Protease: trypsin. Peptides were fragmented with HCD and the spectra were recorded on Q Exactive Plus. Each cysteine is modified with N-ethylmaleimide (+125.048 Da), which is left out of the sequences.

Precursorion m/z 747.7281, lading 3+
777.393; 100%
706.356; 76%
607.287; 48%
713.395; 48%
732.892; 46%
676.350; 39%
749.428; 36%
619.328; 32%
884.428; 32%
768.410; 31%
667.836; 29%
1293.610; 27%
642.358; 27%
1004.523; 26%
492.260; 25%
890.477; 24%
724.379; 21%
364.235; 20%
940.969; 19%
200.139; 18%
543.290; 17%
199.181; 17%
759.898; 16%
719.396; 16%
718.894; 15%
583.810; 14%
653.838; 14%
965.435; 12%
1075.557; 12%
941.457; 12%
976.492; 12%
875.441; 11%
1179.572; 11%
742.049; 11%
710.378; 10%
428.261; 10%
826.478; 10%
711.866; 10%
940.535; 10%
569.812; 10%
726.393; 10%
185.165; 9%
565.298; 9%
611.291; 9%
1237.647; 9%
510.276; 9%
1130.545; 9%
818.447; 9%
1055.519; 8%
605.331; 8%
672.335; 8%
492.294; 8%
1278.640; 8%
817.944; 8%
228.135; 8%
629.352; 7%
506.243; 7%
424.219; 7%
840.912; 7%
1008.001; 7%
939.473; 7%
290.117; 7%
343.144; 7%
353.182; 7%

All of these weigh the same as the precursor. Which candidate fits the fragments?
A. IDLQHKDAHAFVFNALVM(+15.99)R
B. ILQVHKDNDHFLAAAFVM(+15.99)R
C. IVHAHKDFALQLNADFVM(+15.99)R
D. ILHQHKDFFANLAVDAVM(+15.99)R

Candidate D.

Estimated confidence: 0.99
Fragment assignments: 199.181: a2; 200.139: int. NL-28; 228.135: int. NL; 364.235: b3; 428.261: y4-64; 492.260: y4; 492.294: b4; 510.276: b8^2; 543.290: y5-64; 583.810: b9^2; 607.287: y5; 619.328: b10^2; 629.352: b5; 642.358: y6-64; 667.836: b11-17^2; 672.335: y17^3; 676.350: b11^2; 706.356: y6; 713.395: y7-64; 724.379: b12-17^2; 726.393: prec-64^3; 732.892: b12^2; 742.049: prec-17^3; 759.898: b13-17^2; 768.410: b13^2; 777.393: y7; 817.944: b14^2; 818.447: b14^2 isotope; 826.478: y8-64; 890.477: y8; 939.473: y16^2; 1004.523: y9; 1008.001: y17^2; 1075.557: y10; 1237.647: b10